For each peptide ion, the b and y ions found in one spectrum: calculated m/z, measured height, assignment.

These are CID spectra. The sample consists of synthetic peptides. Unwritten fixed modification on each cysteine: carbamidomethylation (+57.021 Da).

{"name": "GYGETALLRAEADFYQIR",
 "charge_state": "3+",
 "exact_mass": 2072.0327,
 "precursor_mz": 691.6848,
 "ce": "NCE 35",
 "mass_to_charge": [221.092, 278.114, 288.203, 407.156, 416.262, 456.732, 481.259, 508.204, 516.777, 556.772, 579.325, 581.299, 616.817, 634.823, 674.331, 726.393, 747.907, 783.425, 805.409, 829.396, 833.949, 841.420, 893.426, 898.471, 912.457, 926.981, 949.968, 961.510, 1041.500, 1112.537],
 "int": [4, 2, 3, 4, 5, 2, 5, 5, 3, 2, 20, 15, 14, 14, 21, 12, 44, 32, 6, 5, 58, 15, 5, 12, 15, 100, 7, 2, 3, 6],
 "ion": ["b2", "b3", "y2", "b4", "y3", "y7(2+)", "b9(2+)", "b5", "b10(2+)", "y9(2+)", "y4", "b11(2+)", "b12(2+)", "y10(2+)", "b13(2+)", "y5", "y12(2+)", "y13(2+)", "b8", "b15(2+)", "y14(2+)", "y6", "b16(2+)", "y15(2+)", "y7", "y16(2+)", "b17(2+)", "b9", "y8", "y9"]}

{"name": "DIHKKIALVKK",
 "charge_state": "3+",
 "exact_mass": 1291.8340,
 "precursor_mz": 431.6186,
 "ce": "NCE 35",
 "mass_to_charge": [147.113, 183.592, 229.118, 247.640, 275.208, 279.702, 311.687, 336.244, 366.177, 368.229, 374.276, 400.292, 403.748, 460.290, 464.339, 487.360, 494.272, 509.824, 532.869, 558.397, 573.872, 589.411, 622.367, 671.481, 735.451, 919.572, 1018.641],
 "int": [7, 4, 9, 4, 4, 5, 15, 9, 16, 31, 15, 22, 36, 20, 22, 22, 9, 29, 100, 25, 87, 4, 18, 13, 4, 4, 9],
 "ion": ["y1", "b3(2+)", "b2", "b4(2+)", "y2", "y5(2+)", "b5(2+)", "y6(2+)", "b3", "b6(2+)", "y3", "y7(2+)", "b7(2+)", "b8(2+)", "y8(2+)", "y4", "b4", "b9(2+)", "y9(2+)", "y5", "b10(2+)", "y10(2+)", "b5", "y6", "b6", "b8", "b9"]}

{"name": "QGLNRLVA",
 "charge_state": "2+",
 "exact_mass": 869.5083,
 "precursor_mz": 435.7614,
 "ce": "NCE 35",
 "mass_to_charge": [189.123, 341.703, 391.238, 572.352, 682.399, 685.436],
 "int": [15, 15, 100, 15, 15, 8],
 "ion": ["y2", "b6(2+)", "b7(2+)", "y5", "b6", "y6"]}

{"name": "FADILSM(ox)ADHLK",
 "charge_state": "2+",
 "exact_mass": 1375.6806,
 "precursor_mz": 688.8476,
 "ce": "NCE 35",
 "mass_to_charge": [219.113, 260.197, 334.140, 397.256, 409.197, 447.224, 465.739, 512.283, 522.281, 560.308, 579.795, 583.320, 615.795, 647.340, 730.355, 794.375, 817.387, 865.412, 930.471, 980.439, 1043.555, 1117.498, 1158.582, 1230.582],
 "int": [6, 6, 45, 13, 1, 21, 4, 13, 13, 20, 38, 16, 13, 8, 17, 4, 100, 5, 72, 9, 10, 11, 10, 13],
 "ion": ["b2", "y2", "b3", "y3", "y7(2+)", "b4", "y8(2+)", "y4", "y9(2+)", "b5", "y10(2+)", "y5", "b11(2+)", "b6", "y6", "b7", "y7", "b8", "y8", "b9", "y9", "b10", "y10", "b11"]}

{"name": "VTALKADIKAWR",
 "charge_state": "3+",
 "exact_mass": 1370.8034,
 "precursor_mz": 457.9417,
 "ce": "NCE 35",
 "mass_to_charge": [175.119, 201.123, 272.160, 280.669, 337.211, 361.198, 385.245, 430.243, 432.235, 494.290, 550.832, 560.330, 586.351, 599.353, 636.875, 699.404, 812.488, 859.478],
 "int": [2, 5, 2, 6, 100, 3, 2, 3, 24, 8, 11, 4, 63, 2, 15, 50, 1, 1],
 "ion": ["y1", "b2", "b3", "y4(2+)", "y5(2+)", "y2", "b4", "y7(2+)", "y3", "y8(2+)", "y9(2+)", "y4", "y10(2+)", "b11(2+)", "y11(2+)", "b7", "b8", "y7"]}

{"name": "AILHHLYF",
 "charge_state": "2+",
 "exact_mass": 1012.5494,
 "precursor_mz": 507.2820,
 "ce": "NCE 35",
 "mass_to_charge": [166.086, 185.128, 298.213, 329.150, 343.211, 415.221, 424.742, 435.271, 442.234, 471.763, 572.330, 579.293, 685.414, 716.352, 829.436, 848.478],
 "int": [6, 5, 1, 26, 7, 16, 100, 3, 3, 4, 8, 4, 42, 9, 16, 16],
 "ion": ["y1", "b2", "b3", "y2", "b6(2+)", "y6(2+)", "b7(2+)", "b4", "y3", "y7(2+)", "b5", "y4", "b6", "y5", "y6", "b7"]}

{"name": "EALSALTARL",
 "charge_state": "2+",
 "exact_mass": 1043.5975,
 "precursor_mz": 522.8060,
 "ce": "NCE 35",
 "mass_to_charge": [201.087, 288.203, 314.171, 359.240, 366.224, 401.203, 422.766, 457.259, 460.288, 472.240, 573.372, 585.324, 644.409, 686.372, 731.441, 757.409, 844.525, 913.510],
 "int": [9, 19, 11, 38, 2, 7, 7, 100, 88, 16, 69, 17, 28, 7, 37, 4, 10, 10],
 "ion": ["b2", "y2", "b3", "y3", "y7(2+)", "b4", "y8(2+)", "b9(2+)", "y4", "b5", "y5", "b6", "y6", "b7", "y7", "b8", "y8", "b9"]}

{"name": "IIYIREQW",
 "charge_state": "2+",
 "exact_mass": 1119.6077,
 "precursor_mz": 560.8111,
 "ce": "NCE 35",
 "mass_to_charge": [205.097, 227.175, 333.156, 390.239, 447.727, 458.766, 462.198, 503.323, 504.269, 618.299, 659.424, 731.383, 788.466, 894.447, 916.525, 1007.531],
 "int": [20, 25, 2, 11, 24, 10, 3, 4, 4, 12, 4, 15, 3, 100, 33, 2],
 "ion": ["y1", "b2", "y2", "b3", "y6(2+)", "b7(2+)", "y3", "b4", "y7(2+)", "y4", "b5", "y5", "b6", "y6", "b7", "y7"]}

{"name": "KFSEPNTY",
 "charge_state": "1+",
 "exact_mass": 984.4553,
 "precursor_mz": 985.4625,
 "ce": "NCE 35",
 "mass_to_charge": [363.203, 397.172, 492.245, 494.225, 589.298, 623.267, 703.341, 710.299, 804.389, 857.368],
 "int": [3, 2, 55, 100, 4, 7, 18, 4, 51, 17],
 "ion": ["b3", "y3", "b4", "y4", "b5", "y5", "b6", "y6", "b7", "y7"]}

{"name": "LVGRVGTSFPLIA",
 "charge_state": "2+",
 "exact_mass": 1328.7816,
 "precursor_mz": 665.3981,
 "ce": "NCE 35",
 "mass_to_charge": [203.139, 413.276, 426.282, 507.790, 525.351, 530.811, 559.322, 560.344, 564.332, 582.372, 608.856, 620.874, 647.376, 683.420, 770.452, 805.445, 904.514, 917.520, 1117.636, 1127.657],
 "int": [2, 22, 3, 8, 4, 2, 3, 7, 52, 3, 1, 100, 7, 4, 7, 2, 2, 46, 5, 20],
 "ion": ["y2", "y4", "b4", "b10(2+)", "b5", "y10(2+)", "y11(2+)", "y5", "b11(2+)", "b6", "y12(2+)", "b12(2+)", "y6", "b7", "b8", "y8", "y9", "b9", "y11", "b11"]}

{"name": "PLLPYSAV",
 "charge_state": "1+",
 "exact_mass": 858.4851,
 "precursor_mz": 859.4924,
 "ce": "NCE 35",
 "mass_to_charge": [324.228, 421.281, 439.219, 536.271, 584.344, 649.356, 671.376, 742.413],
 "int": [3, 2, 1, 100, 8, 22, 18, 32],
 "ion": ["b3", "b4", "y4", "y5", "b5", "y6", "b6", "b7"]}

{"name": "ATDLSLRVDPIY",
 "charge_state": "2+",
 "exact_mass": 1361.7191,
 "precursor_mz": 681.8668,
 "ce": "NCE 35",
 "mass_to_charge": [288.119, 295.165, 392.218, 401.203, 486.261, 488.235, 507.245, 534.788, 538.311, 591.330, 595.824, 601.319, 606.313, 646.348, 757.420, 762.414, 856.489, 875.499, 962.531, 971.516, 1068.568, 1075.615, 1181.652, 1190.642],
 "int": [4, 2, 36, 3, 2, 3, 12, 29, 1, 100, 2, 3, 5, 2, 12, 8, 21, 7, 11, 79, 7, 2, 15, 3],
 "ion": ["b3", "y2", "y3", "b4", "b9(2+)", "b5", "y4", "b10(2+)", "y9(2+)", "b11(2+)", "y10(2+)", "b6", "y5", "y11(2+)", "b7", "y6", "b8", "y7", "y8", "b9", "b10", "y9", "b11", "y10"]}

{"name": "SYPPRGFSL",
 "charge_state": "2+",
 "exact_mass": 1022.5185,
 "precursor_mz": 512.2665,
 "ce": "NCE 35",
 "mass_to_charge": [251.103, 387.219, 446.719, 676.378, 773.430],
 "int": [6, 100, 2, 2, 21],
 "ion": ["b2", "y7(2+)", "b8(2+)", "y6", "y7"]}